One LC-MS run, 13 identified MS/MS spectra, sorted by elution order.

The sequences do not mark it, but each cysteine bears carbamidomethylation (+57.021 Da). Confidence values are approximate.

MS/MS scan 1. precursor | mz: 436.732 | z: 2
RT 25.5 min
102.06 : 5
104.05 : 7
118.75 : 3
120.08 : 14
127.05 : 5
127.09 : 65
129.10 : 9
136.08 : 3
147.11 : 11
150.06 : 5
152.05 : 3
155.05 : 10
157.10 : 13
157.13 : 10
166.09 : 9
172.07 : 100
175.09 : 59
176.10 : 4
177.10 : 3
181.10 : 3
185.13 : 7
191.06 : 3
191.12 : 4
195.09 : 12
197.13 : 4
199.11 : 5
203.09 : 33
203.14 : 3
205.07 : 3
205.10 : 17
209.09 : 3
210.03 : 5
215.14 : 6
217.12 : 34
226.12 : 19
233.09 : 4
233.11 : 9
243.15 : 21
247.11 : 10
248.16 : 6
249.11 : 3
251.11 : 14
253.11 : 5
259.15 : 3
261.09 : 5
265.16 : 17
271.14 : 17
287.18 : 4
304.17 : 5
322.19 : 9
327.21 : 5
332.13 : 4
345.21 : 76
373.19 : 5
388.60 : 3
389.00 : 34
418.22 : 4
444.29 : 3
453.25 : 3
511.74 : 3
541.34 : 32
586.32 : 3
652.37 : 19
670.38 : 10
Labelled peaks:
m/z 102.06: Imm-E
m/z 104.05: Imm-M
m/z 129.10: y1-H2O+
m/z 147.11: y1+
m/z 175.09: a2+
m/z 176.10: a2+ M+1
m/z 203.09: b2+
m/z 248.16: y2+
m/z 327.21: y3-H2O+
m/z 332.13: b3+
m/z 345.21: y3+
m/z 444.29: y4+
m/z 541.34: y5+
m/z 652.37: y6-H2O+
m/z 670.38: y6+
Proposed peptide: AMEPVPTK
P(correct): 0.99
Alternatives: none in contention
Observed mass: 871.449 Da

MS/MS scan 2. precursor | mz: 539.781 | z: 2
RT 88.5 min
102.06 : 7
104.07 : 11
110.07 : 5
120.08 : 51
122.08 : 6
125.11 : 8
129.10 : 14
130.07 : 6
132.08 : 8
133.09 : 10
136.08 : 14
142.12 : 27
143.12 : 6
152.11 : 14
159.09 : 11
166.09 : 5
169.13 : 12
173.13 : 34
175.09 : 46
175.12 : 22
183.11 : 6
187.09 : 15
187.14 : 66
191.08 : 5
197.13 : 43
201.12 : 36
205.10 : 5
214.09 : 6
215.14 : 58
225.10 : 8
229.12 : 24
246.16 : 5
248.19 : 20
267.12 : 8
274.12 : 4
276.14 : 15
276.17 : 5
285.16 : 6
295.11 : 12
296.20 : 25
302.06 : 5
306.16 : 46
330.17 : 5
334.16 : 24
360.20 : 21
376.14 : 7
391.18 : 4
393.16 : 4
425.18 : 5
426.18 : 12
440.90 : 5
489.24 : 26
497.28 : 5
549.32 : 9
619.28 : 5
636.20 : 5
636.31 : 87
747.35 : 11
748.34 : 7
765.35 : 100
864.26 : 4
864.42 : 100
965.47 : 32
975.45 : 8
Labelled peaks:
m/z 102.06: Imm-E
m/z 120.08: Imm-F
m/z 173.13: int(TV-CO)
m/z 175.12: y1+
m/z 183.11: int(TV-H2O)
m/z 187.14: a2+
m/z 197.13: b2-H2O+
m/z 201.12: int(TV)
m/z 215.14: b2+
m/z 229.12: int(VE)
m/z 246.16: y2+
m/z 296.20: b3-H2O+
m/z 330.17: int(TVE)
m/z 360.20: y3+
m/z 489.24: y4+
m/z 619.28: y5-NH3+
m/z 636.31: y5+
m/z 747.35: y6-H2O+
m/z 765.35: y6+
m/z 864.42: y7+
m/z 965.47: y8+
Proposed peptide: LTVEFENAR
P(correct): 0.99
Alternatives: none in contention
Observed mass: 1077.547 Da

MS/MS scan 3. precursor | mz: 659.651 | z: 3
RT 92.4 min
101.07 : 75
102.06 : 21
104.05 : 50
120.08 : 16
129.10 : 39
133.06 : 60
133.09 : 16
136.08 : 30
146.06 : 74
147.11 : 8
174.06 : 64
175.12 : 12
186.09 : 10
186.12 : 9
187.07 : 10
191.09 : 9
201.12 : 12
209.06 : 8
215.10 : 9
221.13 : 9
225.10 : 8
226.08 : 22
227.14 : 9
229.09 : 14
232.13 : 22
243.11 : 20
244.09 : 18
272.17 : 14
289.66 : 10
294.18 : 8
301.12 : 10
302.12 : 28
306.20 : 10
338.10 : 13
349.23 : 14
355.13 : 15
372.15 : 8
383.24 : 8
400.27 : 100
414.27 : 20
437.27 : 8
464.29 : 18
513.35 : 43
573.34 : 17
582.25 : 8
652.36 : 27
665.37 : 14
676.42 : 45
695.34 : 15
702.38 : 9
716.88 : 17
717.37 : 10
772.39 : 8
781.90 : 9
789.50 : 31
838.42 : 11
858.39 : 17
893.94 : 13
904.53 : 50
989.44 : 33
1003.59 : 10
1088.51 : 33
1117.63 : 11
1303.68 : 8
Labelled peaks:
m/z 101.07: Imm-Q
m/z 102.06: Imm-E
m/z 104.05: Imm-M
m/z 129.10: y1-H2O+
m/z 136.08: Imm-Y
m/z 146.06: a1+
m/z 147.11: y1+
m/z 174.06: b1+
m/z 187.07: int(EG)
m/z 215.10: int(VD)
m/z 226.08: int(NE-H2O)
m/z 243.11: int(QN)
m/z 244.09: int(NE)
m/z 301.12: int(GEN)
m/z 302.12: b2+
m/z 372.15: int(QNE)
m/z 383.24: y3-NH3+
m/z 400.27: y3+
m/z 513.35: y4+
m/z 652.36: y11++
m/z 676.42: y5+
m/z 716.88: y12++
m/z 772.39: y13-H2O++
m/z 789.50: y6+
m/z 838.42: y14++
m/z 893.94: y15-NH3++
m/z 904.53: y7+
m/z 1003.59: y8+
m/z 1117.63: y9+
Proposed peptide: (+42.01)-MQNEEGENVDLYIPRK
P(correct): 0.99
Alternatives: none in contention
Observed mass: 1975.931 Da

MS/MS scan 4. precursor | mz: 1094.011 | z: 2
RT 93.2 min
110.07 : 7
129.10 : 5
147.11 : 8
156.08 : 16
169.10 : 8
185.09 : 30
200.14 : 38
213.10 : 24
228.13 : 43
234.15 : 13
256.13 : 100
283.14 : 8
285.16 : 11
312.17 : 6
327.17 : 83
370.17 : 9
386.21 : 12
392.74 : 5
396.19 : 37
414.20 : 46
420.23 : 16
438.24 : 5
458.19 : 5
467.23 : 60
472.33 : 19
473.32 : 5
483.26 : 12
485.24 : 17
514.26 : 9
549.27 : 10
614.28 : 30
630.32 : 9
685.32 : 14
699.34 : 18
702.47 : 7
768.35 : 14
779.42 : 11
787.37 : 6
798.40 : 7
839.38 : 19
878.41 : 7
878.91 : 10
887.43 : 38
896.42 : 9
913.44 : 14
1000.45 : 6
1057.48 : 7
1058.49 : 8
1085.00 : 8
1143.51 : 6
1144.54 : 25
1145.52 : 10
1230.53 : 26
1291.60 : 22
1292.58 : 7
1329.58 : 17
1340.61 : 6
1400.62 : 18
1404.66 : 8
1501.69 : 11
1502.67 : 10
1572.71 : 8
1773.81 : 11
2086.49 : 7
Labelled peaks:
m/z 110.07: Imm-H
m/z 156.08: y1+
m/z 200.14: a2+
m/z 213.10: y2+
m/z 228.13: b2+
m/z 256.13: int(PAS)
m/z 285.16: b3+
m/z 312.17: y3+
m/z 370.17: int(PASN)
m/z 386.21: a4+
m/z 396.19: b4-H2O+
m/z 414.20: b4+
m/z 483.26: int(PASNL)
m/z 514.26: y5+
m/z 630.32: int(PASNLF)
m/z 699.34: y7+
m/z 798.40: y8+
m/z 878.41: y18-H2O++
m/z 878.91: y18-NH3++
m/z 887.43: y18++
m/z 896.42: y9-NH3+
m/z 913.44: y9+
m/z 1000.45: y10+
m/z 1057.48: y11+
m/z 1058.49: y11+ M+1
m/z 1085.00: prec-H2O++
m/z 1144.54: y12+
m/z 1291.60: y13+
m/z 1404.66: y14+
m/z 1501.69: y15-NH3+
m/z 1773.81: y18+
Proposed peptide: NIGEPASNLFSGSDVGQTTVGH
P(correct): 0.90
Alternatives: none in contention
Observed mass: 2186.007 Da

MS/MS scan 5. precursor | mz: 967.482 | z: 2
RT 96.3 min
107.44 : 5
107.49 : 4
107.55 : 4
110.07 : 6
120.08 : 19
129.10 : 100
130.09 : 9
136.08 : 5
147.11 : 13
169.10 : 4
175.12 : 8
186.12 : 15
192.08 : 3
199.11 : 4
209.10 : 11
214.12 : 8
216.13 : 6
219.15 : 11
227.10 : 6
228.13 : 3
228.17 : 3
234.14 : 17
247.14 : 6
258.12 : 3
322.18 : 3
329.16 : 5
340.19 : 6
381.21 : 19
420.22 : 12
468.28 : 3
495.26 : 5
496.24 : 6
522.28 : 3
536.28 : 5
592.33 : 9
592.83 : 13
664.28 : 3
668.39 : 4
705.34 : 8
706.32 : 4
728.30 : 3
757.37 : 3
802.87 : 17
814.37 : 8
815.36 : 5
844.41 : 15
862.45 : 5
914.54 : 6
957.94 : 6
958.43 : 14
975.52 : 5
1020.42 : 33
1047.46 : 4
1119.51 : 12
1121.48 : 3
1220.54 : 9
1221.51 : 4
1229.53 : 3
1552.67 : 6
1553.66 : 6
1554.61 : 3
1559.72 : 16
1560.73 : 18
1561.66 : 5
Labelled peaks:
m/z 120.08: Imm-F
m/z 175.12: y1+
m/z 219.15: a2+
m/z 247.14: b2+
m/z 340.19: int(PEI)
m/z 420.22: y4+
m/z 468.28: int(KPEI)
m/z 664.28: y6+
m/z 844.41: y16++
m/z 914.54: b8+
m/z 1020.42: y10+
m/z 1119.51: y11+
m/z 1220.54: y12+
m/z 1559.72: y15+
m/z 1560.73: y15+ M+1
Proposed peptide: FVKPEITVPGSDEDTGSR
P(correct): 0.90
Alternatives: none in contention
Observed mass: 1932.949 Da
Likely also present: NVDGYRPTTDNGFDFSK, charge 2, m/z 966.94; its peaks: y1+ 147.11, b2+ 214.12, y2+ 234.14, y3+ 381.21, y4+ 496.24, b6+ 705.34, y7+ 814.37, b14+ 1552.67

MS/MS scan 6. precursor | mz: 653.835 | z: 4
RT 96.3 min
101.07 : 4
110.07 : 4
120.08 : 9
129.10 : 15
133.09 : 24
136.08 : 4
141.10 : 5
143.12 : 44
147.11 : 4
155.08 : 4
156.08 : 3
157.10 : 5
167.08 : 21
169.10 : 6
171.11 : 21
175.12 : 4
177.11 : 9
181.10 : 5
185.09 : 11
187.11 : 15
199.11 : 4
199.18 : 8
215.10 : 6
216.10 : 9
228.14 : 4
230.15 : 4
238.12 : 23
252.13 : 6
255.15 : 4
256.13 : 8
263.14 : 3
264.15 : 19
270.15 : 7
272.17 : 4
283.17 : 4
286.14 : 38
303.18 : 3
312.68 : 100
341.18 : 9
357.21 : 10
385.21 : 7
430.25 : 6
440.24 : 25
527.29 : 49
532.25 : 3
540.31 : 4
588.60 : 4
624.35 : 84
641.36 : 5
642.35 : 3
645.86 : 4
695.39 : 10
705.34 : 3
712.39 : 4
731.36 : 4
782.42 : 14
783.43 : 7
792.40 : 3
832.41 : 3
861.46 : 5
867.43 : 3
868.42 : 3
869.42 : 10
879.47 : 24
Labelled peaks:
m/z 101.07: Imm-Q
m/z 120.08: Imm-F
m/z 141.10: int(AP-CO)
m/z 143.12: a2+
m/z 157.10: int(PS-CO)
m/z 167.08: int(PS-H2O)
m/z 169.10: int(AP)
m/z 171.11: b2+
m/z 175.12: y1+
m/z 181.10: int(PT-H2O)
m/z 185.09: int(PS)
m/z 187.11: int(VS)
m/z 199.11: int(PT)
m/z 215.10: int(DV)
m/z 216.10: int(SQ)
m/z 230.15: int(TK)
m/z 238.12: int(APS-H2O)
m/z 252.13: int(APT-H2O)
m/z 255.15: y2-NH3+
m/z 256.13: int(APS)
m/z 264.15: y5++
m/z 270.15: int(APT)
m/z 272.17: y2+
m/z 286.14: b3+
m/z 312.68: y6++
m/z 341.18: int(APTA)
m/z 357.21: a4+
m/z 385.21: b4+
m/z 440.24: y9++
m/z 527.29: y5+
m/z 624.35: y6+
m/z 695.39: y7+
m/z 782.42: y8+
m/z 861.46: y9-H2O+
m/z 867.43: b18++
m/z 879.47: y9+
Proposed peptide: GIDVSQFGM(+15.99)AATKAPTAAPSAPPSAPR
P(correct): 0.90
Alternatives: none in contention
Observed mass: 2611.311 Da

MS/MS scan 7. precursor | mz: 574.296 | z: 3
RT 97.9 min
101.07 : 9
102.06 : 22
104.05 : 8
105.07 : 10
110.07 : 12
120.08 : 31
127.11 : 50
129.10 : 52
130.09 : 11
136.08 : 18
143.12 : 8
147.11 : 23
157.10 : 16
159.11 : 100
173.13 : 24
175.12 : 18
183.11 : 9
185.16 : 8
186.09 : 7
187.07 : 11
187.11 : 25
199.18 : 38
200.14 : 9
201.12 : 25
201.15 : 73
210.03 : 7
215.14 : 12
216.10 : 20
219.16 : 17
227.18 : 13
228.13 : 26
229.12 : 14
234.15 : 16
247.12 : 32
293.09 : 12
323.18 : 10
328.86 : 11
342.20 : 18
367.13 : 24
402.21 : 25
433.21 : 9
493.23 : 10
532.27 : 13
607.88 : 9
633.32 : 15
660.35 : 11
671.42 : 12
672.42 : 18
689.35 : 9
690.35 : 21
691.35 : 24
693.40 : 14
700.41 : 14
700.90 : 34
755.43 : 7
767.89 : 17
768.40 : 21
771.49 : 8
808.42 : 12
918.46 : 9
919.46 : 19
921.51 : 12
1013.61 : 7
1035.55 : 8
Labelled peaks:
m/z 101.07: Imm-Q
m/z 102.06: Imm-E
m/z 104.05: Imm-M
m/z 129.10: y1-H2O+
m/z 130.09: y1-NH3+
m/z 147.11: y1+
m/z 159.11: a2+
m/z 187.11: b2+
m/z 215.14: y4-NH3++
m/z 234.15: y2+
m/z 660.35: y12++
m/z 767.89: y14++
m/z 768.40: y14++ M+1
m/z 808.42: y15-H2O++
Proposed peptide: SVSQMEELAKGDVLSK
P(correct): 0.90
Alternatives: none in contention
Observed mass: 1719.866 Da

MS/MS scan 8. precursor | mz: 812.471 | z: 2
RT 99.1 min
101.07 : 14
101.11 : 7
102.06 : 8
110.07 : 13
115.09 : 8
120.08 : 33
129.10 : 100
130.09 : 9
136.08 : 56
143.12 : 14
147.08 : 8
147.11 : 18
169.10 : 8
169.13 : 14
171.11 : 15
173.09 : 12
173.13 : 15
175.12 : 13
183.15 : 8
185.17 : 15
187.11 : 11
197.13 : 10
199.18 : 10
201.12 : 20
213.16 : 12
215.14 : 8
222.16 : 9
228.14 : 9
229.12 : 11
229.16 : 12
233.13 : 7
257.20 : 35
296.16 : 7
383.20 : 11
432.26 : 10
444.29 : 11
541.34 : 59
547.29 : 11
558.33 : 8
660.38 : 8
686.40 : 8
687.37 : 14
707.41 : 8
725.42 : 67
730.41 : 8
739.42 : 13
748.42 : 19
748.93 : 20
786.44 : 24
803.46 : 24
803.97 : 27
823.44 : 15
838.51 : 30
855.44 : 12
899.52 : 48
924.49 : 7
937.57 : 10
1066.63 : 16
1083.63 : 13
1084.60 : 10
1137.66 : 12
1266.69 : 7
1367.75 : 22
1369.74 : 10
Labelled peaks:
m/z 101.11: a1+
m/z 102.06: Imm-E
m/z 129.10: y1-H2O+
m/z 130.09: y1-NH3+
m/z 147.11: y1+
m/z 173.13: int(TV-CO)
m/z 185.17: int(VL-CO)
m/z 201.12: int(TV)
m/z 213.16: int(VL)
m/z 229.12: int(EV)
m/z 229.16: y2-NH3+
m/z 257.20: b2+
m/z 296.16: int(PPT)
m/z 444.29: y4+
m/z 541.34: y5+
m/z 558.33: b5+
m/z 687.37: b6+
m/z 707.41: y7-H2O+
m/z 725.42: y7+
m/z 730.41: b14-H2O++
m/z 739.42: b14++
m/z 748.42: y14++
m/z 748.93: y14++ M+1
m/z 786.44: b7+
m/z 803.46: prec-H2O++
m/z 803.97: prec-NH3++
m/z 838.51: y8+
m/z 899.52: b8+
m/z 937.57: y9+
m/z 1066.63: y10+
m/z 1137.66: y11+
m/z 1266.69: y12+
m/z 1367.75: y13+
Proposed peptide: KKTEAEVLPSPPTVK
P(correct): 0.99
Alternatives: none in contention
Observed mass: 1622.927 Da

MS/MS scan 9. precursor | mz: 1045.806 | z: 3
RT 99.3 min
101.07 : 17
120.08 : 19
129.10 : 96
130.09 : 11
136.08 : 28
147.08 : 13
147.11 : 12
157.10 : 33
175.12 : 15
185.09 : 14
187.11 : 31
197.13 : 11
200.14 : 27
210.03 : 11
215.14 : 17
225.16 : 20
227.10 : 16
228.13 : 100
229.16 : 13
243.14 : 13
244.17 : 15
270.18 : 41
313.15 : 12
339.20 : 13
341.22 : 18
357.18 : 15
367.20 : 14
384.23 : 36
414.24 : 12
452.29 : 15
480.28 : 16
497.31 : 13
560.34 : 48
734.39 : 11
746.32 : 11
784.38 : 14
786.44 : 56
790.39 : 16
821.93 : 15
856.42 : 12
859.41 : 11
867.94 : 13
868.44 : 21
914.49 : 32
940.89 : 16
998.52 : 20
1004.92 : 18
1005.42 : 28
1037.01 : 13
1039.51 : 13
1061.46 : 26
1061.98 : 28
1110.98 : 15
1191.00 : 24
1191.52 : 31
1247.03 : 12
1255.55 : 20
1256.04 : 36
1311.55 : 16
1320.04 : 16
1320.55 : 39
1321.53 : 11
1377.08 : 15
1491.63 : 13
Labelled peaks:
m/z 129.10: a2+
m/z 130.09: y1-NH3+
m/z 147.11: y1+
m/z 157.10: b2+
m/z 200.14: int(IN-CO)
m/z 215.14: int(LE-CO)
m/z 227.10: int(PE)
m/z 228.13: int(IN)
m/z 243.14: int(LE)
m/z 270.18: b3+
m/z 341.22: int(INL)
m/z 357.18: int(NLE)
m/z 367.20: b4-NH3+
m/z 384.23: b4+
m/z 414.24: int(PTSK)
m/z 480.28: b5-NH3+
m/z 497.31: b5+
m/z 560.34: y5+
m/z 746.32: y14++
m/z 786.44: y7+
m/z 914.49: y9+
m/z 1004.92: y19++
m/z 1005.42: y19++ M+1
m/z 1061.46: y20++
m/z 1110.98: y21++
m/z 1191.00: y22++
m/z 1247.03: y23-NH3++
m/z 1255.55: y23++
m/z 1256.04: y23++ M+1
m/z 1311.55: y24-NH3++
m/z 1320.04: y24++
m/z 1320.55: y24++ M+1
m/z 1491.63: y14+
Proposed peptide: GVINLEECVIEDASDSDMEDGAPEPTSKK
P(correct): 0.99
Alternatives: none in contention
Observed mass: 3134.396 Da

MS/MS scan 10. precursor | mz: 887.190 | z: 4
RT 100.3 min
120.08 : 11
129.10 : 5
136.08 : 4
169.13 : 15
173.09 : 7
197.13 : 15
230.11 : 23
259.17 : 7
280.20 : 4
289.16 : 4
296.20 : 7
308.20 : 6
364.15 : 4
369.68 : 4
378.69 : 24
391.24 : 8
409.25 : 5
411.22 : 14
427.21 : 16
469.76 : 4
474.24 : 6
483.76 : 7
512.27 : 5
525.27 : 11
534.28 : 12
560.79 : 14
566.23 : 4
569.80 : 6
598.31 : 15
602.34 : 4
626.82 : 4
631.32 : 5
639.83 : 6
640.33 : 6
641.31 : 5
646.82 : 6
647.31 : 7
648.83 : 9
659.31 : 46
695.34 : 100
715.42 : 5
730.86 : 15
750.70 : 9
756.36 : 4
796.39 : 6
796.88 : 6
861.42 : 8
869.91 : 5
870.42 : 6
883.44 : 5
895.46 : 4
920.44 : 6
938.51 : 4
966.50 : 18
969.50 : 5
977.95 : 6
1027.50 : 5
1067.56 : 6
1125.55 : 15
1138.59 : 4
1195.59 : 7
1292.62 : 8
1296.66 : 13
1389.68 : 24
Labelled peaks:
m/z 120.08: Imm-F
m/z 136.08: Imm-Y
m/z 169.13: int(PV-CO)
m/z 173.09: int(TA)
m/z 197.13: int(PV)
m/z 230.11: int(TAG)
m/z 289.16: y3+
m/z 296.20: int(PVV)
m/z 308.20: int(PPI)
m/z 364.15: int(DTF)
m/z 369.68: b7-H2O++
m/z 378.69: b7++
m/z 409.25: int(PPIT)
m/z 411.22: int(PVVD)
m/z 427.21: b8++
m/z 474.24: y5+
m/z 483.76: b9++
m/z 512.27: int(PVVDT)
m/z 525.27: b10-H2O++
m/z 534.28: b10++
m/z 560.79: b11-H2O++
m/z 569.80: b11++
m/z 598.31: b12++
m/z 602.34: y6+
m/z 639.83: b13-H2O++
m/z 640.33: b13-H2O++ M+1
m/z 641.31: b6-H2O+
m/z 646.82: y12++
m/z 647.31: y12++ M+1
m/z 648.83: b13++
m/z 659.31: b6+
m/z 695.34: y13++
m/z 715.42: y7+
m/z 730.86: y14++
m/z 750.70: y21+++
m/z 756.36: b7+
m/z 869.91: y16++
m/z 870.42: y16++ M+1
m/z 895.46: b18-H2O++
m/z 920.44: y17++
m/z 938.51: a9+
m/z 966.50: b9+
m/z 969.50: b19-NH3++
m/z 977.95: y18++
m/z 1027.50: y19++
m/z 1067.56: b10+
m/z 1125.55: y21++
m/z 1138.59: b11+
m/z 1292.62: y12+
m/z 1296.66: b13+
m/z 1389.68: y13+
Proposed peptide: QRSESAPPITAGTPVVDTFMAPPSYDDIKANGGR
P(correct): 0.98
Alternatives: none in contention
Observed mass: 3544.731 Da

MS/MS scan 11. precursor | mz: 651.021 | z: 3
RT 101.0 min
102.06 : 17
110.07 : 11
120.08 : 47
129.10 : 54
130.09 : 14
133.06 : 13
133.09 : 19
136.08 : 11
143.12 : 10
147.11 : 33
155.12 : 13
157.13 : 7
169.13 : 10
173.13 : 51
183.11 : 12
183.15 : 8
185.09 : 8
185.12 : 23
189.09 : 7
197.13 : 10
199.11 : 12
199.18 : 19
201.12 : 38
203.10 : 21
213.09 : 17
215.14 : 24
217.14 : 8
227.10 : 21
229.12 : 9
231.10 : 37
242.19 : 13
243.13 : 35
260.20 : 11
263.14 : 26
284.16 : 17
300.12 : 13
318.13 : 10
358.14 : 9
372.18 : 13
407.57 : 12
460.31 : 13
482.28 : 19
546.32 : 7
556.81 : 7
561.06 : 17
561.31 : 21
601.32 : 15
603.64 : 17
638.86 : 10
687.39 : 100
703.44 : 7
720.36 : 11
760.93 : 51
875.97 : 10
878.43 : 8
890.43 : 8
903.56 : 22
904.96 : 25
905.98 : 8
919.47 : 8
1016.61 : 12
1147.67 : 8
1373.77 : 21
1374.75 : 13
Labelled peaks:
m/z 102.06: Imm-E
m/z 120.08: Imm-F
m/z 129.10: y1-H2O+
m/z 130.09: y1-NH3+
m/z 147.11: y1+
m/z 173.13: a2+
m/z 183.11: b2-H2O+
m/z 201.12: b2+
m/z 242.19: y2-H2O+
m/z 260.20: y2+
m/z 284.16: b3-H2O+
m/z 300.12: int(STE-H2O)
m/z 318.13: int(STE)
m/z 358.14: int(PEM)
m/z 460.31: y4+
m/z 638.86: y11++
m/z 687.39: y12++
m/z 703.44: y6+
m/z 760.93: y13++
m/z 875.97: y15++
m/z 903.56: y8+
m/z 919.47: y16++
m/z 1147.67: y10+
m/z 1373.77: y12+
Proposed peptide: LSTEFPEMLSIKDSLIK
P(correct): 0.99
Alternatives: none in contention
Observed mass: 1950.041 Da

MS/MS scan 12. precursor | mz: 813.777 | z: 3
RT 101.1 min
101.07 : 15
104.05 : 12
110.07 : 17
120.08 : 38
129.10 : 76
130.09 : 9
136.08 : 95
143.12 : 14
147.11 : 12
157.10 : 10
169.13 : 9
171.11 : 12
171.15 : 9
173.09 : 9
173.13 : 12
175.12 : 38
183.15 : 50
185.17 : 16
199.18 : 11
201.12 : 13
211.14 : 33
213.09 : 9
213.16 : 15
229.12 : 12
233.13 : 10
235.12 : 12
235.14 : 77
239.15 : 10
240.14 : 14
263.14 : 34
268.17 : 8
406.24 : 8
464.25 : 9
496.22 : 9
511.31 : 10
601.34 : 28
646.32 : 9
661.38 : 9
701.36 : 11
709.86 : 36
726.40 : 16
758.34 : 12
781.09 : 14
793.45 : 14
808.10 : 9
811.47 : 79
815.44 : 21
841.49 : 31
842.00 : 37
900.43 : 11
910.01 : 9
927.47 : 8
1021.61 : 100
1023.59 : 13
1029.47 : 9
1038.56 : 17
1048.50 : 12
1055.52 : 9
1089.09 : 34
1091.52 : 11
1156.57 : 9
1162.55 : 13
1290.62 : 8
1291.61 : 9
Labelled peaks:
m/z 101.07: Imm-Q
m/z 110.07: Imm-H
m/z 136.08: Imm-Y
m/z 143.12: int(VA-CO)
m/z 171.11: int(VA)
m/z 175.12: y1+
m/z 183.15: int(PL-CO)
m/z 211.14: int(PL)
m/z 235.12: int(HP)
m/z 235.14: a2+
m/z 263.14: b2+
m/z 406.24: y7++
m/z 511.31: y9++
m/z 601.34: y5+
m/z 701.36: b13-NH3++
m/z 709.86: b13++
m/z 726.40: y20+++
m/z 758.34: b7+
m/z 793.45: y7-H2O+
m/z 808.10: prec-NH3+++
m/z 811.47: y7+
m/z 841.49: y15++
m/z 842.00: y15++ M+1
m/z 910.01: y16++
m/z 1021.61: y9+
m/z 1038.56: y19++
m/z 1089.09: y20++
m/z 1091.52: b10+
m/z 1162.55: b11+
m/z 1290.62: b12+
Proposed peptide: VYTGAEHPHVAQKPLPLPITDR
P(correct): 0.99
Alternatives: none in contention
Observed mass: 2438.309 Da

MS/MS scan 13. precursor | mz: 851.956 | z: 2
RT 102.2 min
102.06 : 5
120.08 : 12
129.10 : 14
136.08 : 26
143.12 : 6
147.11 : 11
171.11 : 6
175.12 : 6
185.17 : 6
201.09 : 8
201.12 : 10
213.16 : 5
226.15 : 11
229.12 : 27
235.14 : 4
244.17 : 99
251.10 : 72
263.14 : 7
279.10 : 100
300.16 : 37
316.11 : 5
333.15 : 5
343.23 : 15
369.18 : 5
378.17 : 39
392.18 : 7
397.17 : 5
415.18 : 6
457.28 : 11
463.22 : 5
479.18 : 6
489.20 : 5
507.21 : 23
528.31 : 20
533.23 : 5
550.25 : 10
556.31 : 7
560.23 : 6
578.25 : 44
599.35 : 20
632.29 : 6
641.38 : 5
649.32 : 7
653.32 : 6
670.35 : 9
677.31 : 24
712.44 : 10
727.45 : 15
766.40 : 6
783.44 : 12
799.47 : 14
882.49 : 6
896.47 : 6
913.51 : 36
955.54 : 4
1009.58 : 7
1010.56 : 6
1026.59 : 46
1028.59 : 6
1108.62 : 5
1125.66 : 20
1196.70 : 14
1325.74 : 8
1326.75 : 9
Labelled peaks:
m/z 102.06: Imm-E
m/z 129.10: y1-H2O+
m/z 136.08: Imm-Y
m/z 143.12: int(AV-CO)
m/z 147.11: y1+
m/z 171.11: int(AV)
m/z 185.17: int(VL-CO)
m/z 201.09: int(EA)
m/z 201.12: int(SL)
m/z 213.16: int(VL)
m/z 226.15: y2-H2O+
m/z 229.12: int(VE)
m/z 235.14: int(YV-CO)
m/z 244.17: y2+
m/z 251.10: a2+
m/z 263.14: int(YV)
m/z 279.10: b2+
m/z 300.16: int(VEA)
m/z 343.23: y3+
m/z 378.17: b3+
m/z 392.18: int(YVE)
m/z 463.22: int(YVEA)
m/z 489.20: b4-H2O+
m/z 507.21: b4+
m/z 528.31: y5+
m/z 550.25: a5+
m/z 560.23: b5-H2O+
m/z 578.25: b5+
m/z 599.35: y6+
m/z 649.32: a6+
m/z 677.31: b6+
m/z 712.44: y7+
m/z 799.47: y8+
m/z 913.51: y9+
m/z 1026.59: y10+
m/z 1125.66: y11+
m/z 1196.70: y12+
m/z 1325.74: y13+
m/z 1326.75: y13+ M+1
Proposed peptide: DYVEAVLNSLAANVPK
P(correct): 0.99
Alternatives: none in contention
Observed mass: 1701.897 Da

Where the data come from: Sampled organism(s): Marchantia polymorpha. Digestion: trypsin. Mass spectrometer: Q Exactive. Fragmentation method: HCD.